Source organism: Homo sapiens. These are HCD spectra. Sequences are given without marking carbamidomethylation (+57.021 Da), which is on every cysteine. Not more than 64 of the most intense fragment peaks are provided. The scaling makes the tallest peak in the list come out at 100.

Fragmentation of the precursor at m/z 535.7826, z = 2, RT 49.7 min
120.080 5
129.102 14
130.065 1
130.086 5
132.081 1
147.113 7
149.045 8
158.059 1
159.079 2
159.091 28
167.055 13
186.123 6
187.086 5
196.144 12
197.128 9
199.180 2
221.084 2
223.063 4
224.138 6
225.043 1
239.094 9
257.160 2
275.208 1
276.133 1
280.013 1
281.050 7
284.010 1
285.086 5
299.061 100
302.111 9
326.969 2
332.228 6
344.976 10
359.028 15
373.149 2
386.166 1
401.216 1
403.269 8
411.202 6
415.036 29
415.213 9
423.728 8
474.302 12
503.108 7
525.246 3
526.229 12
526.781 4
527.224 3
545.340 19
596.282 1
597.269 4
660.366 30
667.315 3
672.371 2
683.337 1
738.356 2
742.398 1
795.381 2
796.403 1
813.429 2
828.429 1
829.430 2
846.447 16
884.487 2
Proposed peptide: (-17.03)-QIWDAAAGKK
Confidence: strong
Formula: C49H75N13O14
Calculated mass: 1069.5556 Da
Error: -4.7 ppm
Backbone bonds with an ion: 8 of 9
Protein match: Fizzy-related protein homolog (FZR1, Q9UM11)
Residues: 254-263
Species: Homo sapiens
Residues whose order the peaks leave open: Q1-I2
Fragment assignments: 147.113 y1; 275.208 y2; 332.228 y3; 403.269 y4; 474.302 y5; 545.340 y6; 660.366 y7; 846.447 y8; 423.728 y8++; 411.202 b3; 526.229 b4; 597.269 b5; 129.102 y1-H2O; 130.086 y1-NH3; 828.429 y8-H2O; 415.213 y8-NH3++; 197.128 a2; 526.781 parent-H2O++; 257.160 internal AGK; 373.149 internal WDA; 159.091 immonium W